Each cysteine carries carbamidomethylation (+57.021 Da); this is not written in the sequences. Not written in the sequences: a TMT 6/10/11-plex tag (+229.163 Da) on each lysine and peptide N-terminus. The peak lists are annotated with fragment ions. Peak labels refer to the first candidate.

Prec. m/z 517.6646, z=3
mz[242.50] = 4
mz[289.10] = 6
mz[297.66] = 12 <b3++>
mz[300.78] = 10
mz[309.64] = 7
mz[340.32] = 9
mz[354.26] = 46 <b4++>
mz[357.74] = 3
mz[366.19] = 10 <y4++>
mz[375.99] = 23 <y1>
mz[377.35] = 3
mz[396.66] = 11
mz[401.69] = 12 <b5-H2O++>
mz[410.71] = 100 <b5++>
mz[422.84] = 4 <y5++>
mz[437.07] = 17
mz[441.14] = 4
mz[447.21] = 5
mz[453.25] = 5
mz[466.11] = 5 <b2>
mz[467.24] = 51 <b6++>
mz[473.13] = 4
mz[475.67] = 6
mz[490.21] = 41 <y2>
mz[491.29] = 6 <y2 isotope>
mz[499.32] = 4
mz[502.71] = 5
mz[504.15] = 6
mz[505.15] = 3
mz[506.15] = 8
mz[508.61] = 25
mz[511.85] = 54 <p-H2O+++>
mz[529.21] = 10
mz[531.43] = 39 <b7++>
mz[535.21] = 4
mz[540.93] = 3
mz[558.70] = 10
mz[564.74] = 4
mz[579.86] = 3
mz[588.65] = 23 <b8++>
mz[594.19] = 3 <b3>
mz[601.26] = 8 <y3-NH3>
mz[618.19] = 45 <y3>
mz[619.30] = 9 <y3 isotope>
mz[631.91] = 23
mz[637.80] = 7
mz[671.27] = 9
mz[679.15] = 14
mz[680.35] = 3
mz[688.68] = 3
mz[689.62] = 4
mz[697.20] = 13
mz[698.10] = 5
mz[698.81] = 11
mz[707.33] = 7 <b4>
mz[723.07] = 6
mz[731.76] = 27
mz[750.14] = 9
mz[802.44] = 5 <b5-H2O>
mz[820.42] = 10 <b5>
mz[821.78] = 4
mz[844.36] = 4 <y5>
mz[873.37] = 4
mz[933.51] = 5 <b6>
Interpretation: VHQLLLQNK, almost certain, 99%
Mods: only the fixed ones
Calculated mass: 1549.9710 Da
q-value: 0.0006
Measured neutral mass: 1549.972 Da

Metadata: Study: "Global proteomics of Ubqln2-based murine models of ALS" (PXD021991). Organisms in this study: Homo sapiens and Mus musculus. Conditions of this sample: material: hippocampus; tmt channels: Ubqln2 knockout and wild type littermates mixed; method: TMT10-plex SPS-MS3, Orbitrap Fusion; fraction: 11. The digestion used trypsin. Fragmentation by CID. MS2 resolution: low (0.5 m/z tolerance).